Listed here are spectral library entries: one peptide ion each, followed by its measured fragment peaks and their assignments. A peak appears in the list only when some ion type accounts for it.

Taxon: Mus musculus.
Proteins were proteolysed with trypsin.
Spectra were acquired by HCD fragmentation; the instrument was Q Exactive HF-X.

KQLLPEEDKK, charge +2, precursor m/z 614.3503
• 86.097 -> 8 Imm-L/I
• 129.102 -> 100 y1-H2O
• 130.086 -> 12 y1-NH3
• 147.113 -> 25 y1
• 239.150 -> 9 b2-H2O
• 240.134 -> 17 b2-NH3
• 275.208 -> 22 y2
• 353.219 -> 6 b3-NH3
• 355.235 -> 5 internal-QLL
• 370.244 -> 11 b3
• 455.334 -> 3 a4
• 466.302 -> 3 b4-NH3
• 471.170 -> 10 internal-PEED
• 483.328 -> 16 b4
• 599.264 -> 11 internal-PEEDK
• 605.844 -> 27 p-NH3++
• 727.363 -> 4 y6-H2O
• 745.372 -> 40 y6
• 858.453 -> 13 y7
• 953.501 -> 8 b8
• 971.542 -> 18 y8
• 1081.586 -> 3 b9
• 1082.568 -> 8 y9-NH3
• 1099.600 -> 9 y9
ID confidence: 0.99